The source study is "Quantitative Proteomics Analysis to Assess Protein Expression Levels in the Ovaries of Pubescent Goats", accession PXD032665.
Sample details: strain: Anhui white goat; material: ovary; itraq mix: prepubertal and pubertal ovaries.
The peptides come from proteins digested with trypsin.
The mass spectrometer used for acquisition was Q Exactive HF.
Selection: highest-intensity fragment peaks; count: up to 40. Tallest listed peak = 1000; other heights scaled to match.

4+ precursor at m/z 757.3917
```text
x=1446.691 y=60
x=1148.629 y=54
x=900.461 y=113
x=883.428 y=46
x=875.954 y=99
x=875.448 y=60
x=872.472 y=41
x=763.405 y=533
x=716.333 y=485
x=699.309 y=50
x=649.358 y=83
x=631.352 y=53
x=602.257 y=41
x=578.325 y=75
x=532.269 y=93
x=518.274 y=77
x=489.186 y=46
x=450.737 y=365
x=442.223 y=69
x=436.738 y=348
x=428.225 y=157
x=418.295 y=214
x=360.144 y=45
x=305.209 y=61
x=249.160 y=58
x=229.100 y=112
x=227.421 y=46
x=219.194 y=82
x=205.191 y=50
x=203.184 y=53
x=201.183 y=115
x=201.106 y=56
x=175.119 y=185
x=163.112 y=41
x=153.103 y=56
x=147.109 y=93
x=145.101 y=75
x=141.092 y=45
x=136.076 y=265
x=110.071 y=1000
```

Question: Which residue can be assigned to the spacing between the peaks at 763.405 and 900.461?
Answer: Gap 137.056: histidine (H), residue mass 137.059.

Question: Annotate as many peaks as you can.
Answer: 110.07 [imm. H], 136.08 [imm. Y], 175.12 [y1], 201.11 [int. PM-CO], 229.10 [int. PM], 305.21 [whole tag], 360.14 [y3-NH3], 418.30 [b1], 442.22 [b5-NH3(2+)], 450.74 [b5(2+)], 489.19 [int. PMME], 532.27 [b6(2+)], 578.33 [b2], 602.26 [y6-NH3], 631.35 [y9(2+)], 649.36 [b3], 699.31 [y7-NH3], 716.33 [y7], 763.41 [b4], 872.47 [a5], 875.45 [y13(2+)], 875.95 [y13(2+) isotope], 883.43 [b12(2+)], 900.46 [b5], 1148.63 [y8]

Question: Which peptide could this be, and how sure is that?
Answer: [iTRAQ8plex]-IC[Carbamidomethyl]ANHYITPMMELK[iTRAQ8plex]PNAGSDR 99%

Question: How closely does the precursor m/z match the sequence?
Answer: The m/z calculates to 757.3922, so the error is -0.7 ppm.

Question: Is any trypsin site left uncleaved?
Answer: None.

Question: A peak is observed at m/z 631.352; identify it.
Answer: What appears at m/z 631.352 is y9(2+), namely the last 9 residues (LKPNAGSDR), charge 2+.